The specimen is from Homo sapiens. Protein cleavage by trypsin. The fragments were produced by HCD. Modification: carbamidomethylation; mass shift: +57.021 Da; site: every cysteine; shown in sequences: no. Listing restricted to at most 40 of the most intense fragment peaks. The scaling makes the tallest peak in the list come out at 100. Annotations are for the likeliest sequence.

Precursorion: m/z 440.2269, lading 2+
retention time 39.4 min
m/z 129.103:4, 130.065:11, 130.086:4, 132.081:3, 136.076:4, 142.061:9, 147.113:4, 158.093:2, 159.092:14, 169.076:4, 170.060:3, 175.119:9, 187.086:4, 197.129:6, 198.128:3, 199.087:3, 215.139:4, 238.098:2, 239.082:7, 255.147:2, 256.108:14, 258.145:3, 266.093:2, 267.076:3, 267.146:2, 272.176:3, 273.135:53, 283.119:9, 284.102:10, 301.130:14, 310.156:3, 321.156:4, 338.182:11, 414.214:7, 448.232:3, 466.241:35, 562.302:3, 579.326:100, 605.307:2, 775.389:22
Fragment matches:
ion	m/z
y1	175.119
y2	338.182
y3	466.241
y4	579.326
b2	301.130
b3	414.214
y1-17	158.093
y2-17	321.156
y3-18	448.232
y4-17	562.302
b2-18	283.119
b2-17	284.102
a2	273.135
Y immonium	136.076
W immonium	159.092
Assignment: NWLQYR
Match probability: 90%
Modified residues: none | Matched intensity: 68% | Bond coverage: 4 of 5 | Protein: Serine/threonine-protein kinase 11-interacting protein (STK11IP, Q8N1F8) | Measured neutral mass: 878.439 Da | Residues the ladder does not order: N1-W2